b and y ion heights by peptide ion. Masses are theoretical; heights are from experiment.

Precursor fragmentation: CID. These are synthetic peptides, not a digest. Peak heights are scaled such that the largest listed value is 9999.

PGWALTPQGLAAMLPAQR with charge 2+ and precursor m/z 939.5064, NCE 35
303.178:16 "y(2)"
341.161:329 "b(3)"
374.215:45 "y(3)"
412.198:794 "b(4)"
471.267:2358 "y(4)"
514.289:48 "y(10)^2+"
525.282:876 "b(5)"
578.319:11 "y(11)^2+"
584.352:1041 "y(5)"
626.330:1622 "b(6)"
677.369:96 "y(13)^2+"
715.392:640 "y(6)"
723.382:79 "b(7)"
733.911:71 "y(14)^2+"
769.430:74 "y(15)^2+"
786.429:989 "y(7)"
851.441:268 "b(8)"
857.466:1101 "y(8)"
862.469:383 "y(16)^2+"
908.462:361 "b(9)"
970.550:233 "y(9)"
1021.547:476 "b(10)"
1027.572:712 "y(10)"
1092.584:524 "b(11)"
1155.630:239 "y(11)"
1163.621:372 "b(12)"
1252.683:9999 "y(12)"
1294.661:601 "b(13)"
1353.731:2697 "y(13)"
1407.745:1828 "b(14)"
1466.815:784 "y(14)"
1504.798:61 "b(15)"
1537.852:307 "y(15)"
1575.835:60 "b(16)"
1703.894:199 "b(17)"
1723.931:11 "y(16)"

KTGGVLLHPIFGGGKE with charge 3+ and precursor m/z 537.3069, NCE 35
167.092:58 "y(3)^2+"
230.150:166 "b(2)"
276.155:152 "y(2)"
287.171:161 "b(3)"
333.177:133 "y(3)"
335.218:10 "b(7)^2+"
344.193:42 "b(4)"
354.190:66 "y(7)^2+"
390.198:942 "y(4)"
402.716:5922 "y(8)^2+"
403.748:4089 "b(8)^2+"
443.261:345 "b(5)"
447.220:1466 "y(5)"
452.274:386 "b(9)^2+"
471.246:923 "y(9)^2+"
508.816:2015 "b(10)^2+"
527.788:1230 "y(10)^2+"
556.345:457 "b(6)"
582.350:790 "b(11)^2+"
584.330:680 "y(11)^2+"
594.288:4694 "y(6)"
610.861:480 "b(12)^2+"
633.864:473 "y(12)^2+"
639.372:1192 "b(13)^2+"
662.375:453 "y(13)^2+"
667.883:5239 "b(14)^2+"
669.429:3134 "b(7)"
690.885:8583 "y(14)^2+"
707.372:683 "y(7)"
731.930:5556 "b(15)^2+"
741.409:9999 "y(15)^2+"
804.425:6928 "y(8)"
806.488:5268 "b(8)"
903.541:39 "b(9)"
941.484:1030 "y(9)"
1016.625:96 "b(10)"
1054.568:318 "y(10)"
1163.693:27 "b(11)"
1167.652:162 "y(11)"
1266.720:7 "y(12)"
1323.742:8 "y(13)"
1334.758:75 "b(14)"
1380.763:4 "y(14)"

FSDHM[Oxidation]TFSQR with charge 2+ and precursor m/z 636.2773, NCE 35
235.108:259 "b(2)"
303.178:424 "y(2)"
350.135:319 "b(3)"
368.142:251 "b(6)^2+"
390.210:2422 "y(3)"
393.184:121 "y(6)^2+"
461.714:9999 "y(7)^2+"
485.192:220 "b(8)^2+"
487.194:4323 "b(4)"
519.227:4355 "y(8)^2+"
537.278:2435 "y(4)"
562.743:3042 "y(9)^2+"
638.326:373 "y(5)"
735.277:1076 "b(6)"
785.361:5239 "y(6)"
882.345:1435 "b(7)"
922.420:1335 "y(7)"
969.377:319 "b(8)"
1037.447:496 "y(8)"
1097.436:705 "b(9)"
1124.479:133 "y(9)"

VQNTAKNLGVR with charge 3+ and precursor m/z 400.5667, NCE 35
137.597:3 "y(2)^2+"
166.108:15 "y(3)^2+"
175.119:152 "y(1)"
222.650:71 "y(4)^2+"
228.134:1835 "b(2)"
274.187:138 "y(2)"
279.672:141 "y(5)^2+"
321.682:103 "b(6)^2+"
331.209:2090 "y(3)"
342.177:139 "b(3)"
343.719:143 "y(6)^2+"
378.704:637 "b(7)^2+"
379.238:637 "y(7)^2+"
429.761:752 "y(8)^2+"
435.246:408 "b(8)^2+"
443.225:99 "b(4)"
444.293:419 "y(4)"
463.756:83 "b(9)^2+"
486.783:9999 "y(9)^2+"
513.291:29 "b(10)^2+"
514.262:96 "b(5)"
550.812:2805 "y(10)^2+"
558.336:513 "y(5)"
642.357:219 "b(6)"
686.431:72 "y(6)"
756.400:82 "b(7)"
757.468:83 "y(7)"
858.516:2 "y(8)"
869.484:2 "b(8)"
926.505:10 "b(9)"